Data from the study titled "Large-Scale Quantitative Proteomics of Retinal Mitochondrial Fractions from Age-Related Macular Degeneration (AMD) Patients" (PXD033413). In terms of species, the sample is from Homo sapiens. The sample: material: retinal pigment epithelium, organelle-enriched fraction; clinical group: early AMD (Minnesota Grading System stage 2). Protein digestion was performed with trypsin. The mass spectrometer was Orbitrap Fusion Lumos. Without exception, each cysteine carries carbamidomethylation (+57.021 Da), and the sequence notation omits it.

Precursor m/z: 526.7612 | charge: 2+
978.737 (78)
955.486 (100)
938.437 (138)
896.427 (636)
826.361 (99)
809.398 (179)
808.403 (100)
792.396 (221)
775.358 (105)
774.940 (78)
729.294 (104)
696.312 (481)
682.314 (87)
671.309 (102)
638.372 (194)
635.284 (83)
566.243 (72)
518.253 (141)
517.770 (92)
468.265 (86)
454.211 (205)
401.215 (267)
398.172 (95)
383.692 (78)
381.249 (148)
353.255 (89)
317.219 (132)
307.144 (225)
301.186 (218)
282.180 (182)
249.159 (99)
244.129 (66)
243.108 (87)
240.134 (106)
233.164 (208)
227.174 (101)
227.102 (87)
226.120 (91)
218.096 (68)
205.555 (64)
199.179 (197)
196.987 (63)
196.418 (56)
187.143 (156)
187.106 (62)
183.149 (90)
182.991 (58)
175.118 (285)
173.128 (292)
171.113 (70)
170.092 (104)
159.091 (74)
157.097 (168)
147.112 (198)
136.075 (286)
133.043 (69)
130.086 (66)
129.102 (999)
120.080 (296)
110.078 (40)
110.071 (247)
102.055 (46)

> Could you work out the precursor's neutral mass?
1051.508 Da [(m/z − 1.00728) × 2].

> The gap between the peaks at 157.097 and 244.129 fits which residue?
gap=87.032; residue=serine (S); residue mass=87.032

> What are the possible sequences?
1. GVSINQFCK [0.99]

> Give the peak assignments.
147.112	y1 +K
307.144	y2 +C
454.211	y3 +F
696.312	y5 +NQ
809.398	y6 +I
896.427	y7 +S
157.097	b2 +GV
244.129	b3 +S
130.086	y1-NH3
226.120	b3-H2O
129.102	a2
518.253	prec-NH3^2
120.080	immonium F
133.043	immonium C(cam)

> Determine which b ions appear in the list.
b2 and b3.

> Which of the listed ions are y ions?
y1, y2, y3, y5, y6 and y7.